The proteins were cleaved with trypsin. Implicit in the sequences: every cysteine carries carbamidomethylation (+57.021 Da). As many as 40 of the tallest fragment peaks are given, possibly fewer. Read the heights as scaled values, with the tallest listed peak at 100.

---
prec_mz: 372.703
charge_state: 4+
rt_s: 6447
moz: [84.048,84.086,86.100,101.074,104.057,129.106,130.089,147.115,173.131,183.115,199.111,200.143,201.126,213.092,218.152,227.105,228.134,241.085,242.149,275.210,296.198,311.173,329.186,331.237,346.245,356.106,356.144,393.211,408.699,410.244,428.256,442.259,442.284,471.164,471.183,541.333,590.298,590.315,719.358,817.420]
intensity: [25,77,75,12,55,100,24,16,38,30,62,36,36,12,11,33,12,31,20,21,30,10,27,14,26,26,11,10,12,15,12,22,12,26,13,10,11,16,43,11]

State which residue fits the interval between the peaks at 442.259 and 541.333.
Delta = 99.074; match: valine (V) (residue mass 99.068).

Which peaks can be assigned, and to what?
  147.115 y1
  275.210 y2
  346.245 y3
  590.315 y5
  719.358 y6
  201.126 b2
  442.259 b4
  541.333 b5
  130.089 y1-NH3
  183.115 b2-H2O
  296.198 b3-H2O
  173.131 a2
  356.144 PEE internal

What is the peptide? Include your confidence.
LSIQVMPEEDAKK
Certainty: firm, 99%